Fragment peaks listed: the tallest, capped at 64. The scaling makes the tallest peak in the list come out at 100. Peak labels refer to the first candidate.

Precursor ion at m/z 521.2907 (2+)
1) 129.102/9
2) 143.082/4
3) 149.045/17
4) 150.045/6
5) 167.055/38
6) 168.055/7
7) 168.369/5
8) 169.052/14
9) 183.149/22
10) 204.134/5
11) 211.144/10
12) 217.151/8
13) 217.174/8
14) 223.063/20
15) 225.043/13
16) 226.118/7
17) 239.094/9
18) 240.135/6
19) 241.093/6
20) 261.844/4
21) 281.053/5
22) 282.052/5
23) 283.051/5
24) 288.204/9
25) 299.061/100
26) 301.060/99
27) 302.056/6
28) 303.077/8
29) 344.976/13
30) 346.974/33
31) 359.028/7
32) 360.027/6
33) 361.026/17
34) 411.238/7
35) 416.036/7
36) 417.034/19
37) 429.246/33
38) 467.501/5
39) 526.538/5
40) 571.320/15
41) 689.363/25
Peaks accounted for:
- 129.102: y1-H2O
- 143.082: b2
- 204.134: y2
- 240.135: b3
- 411.238: y4-H2O
- 429.246: y4
- 689.363: y6
Leading candidate: AAPLPYPQGK
Posterior probability: 75%

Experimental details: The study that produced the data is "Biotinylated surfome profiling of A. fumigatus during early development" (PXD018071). The analysed material came from Aspergillus fumigatus CEA10. Sample conditions: strain: CEA10; extract: SDS buffer extract. The digestion used trypsin. The instrument was Q Exactive HF.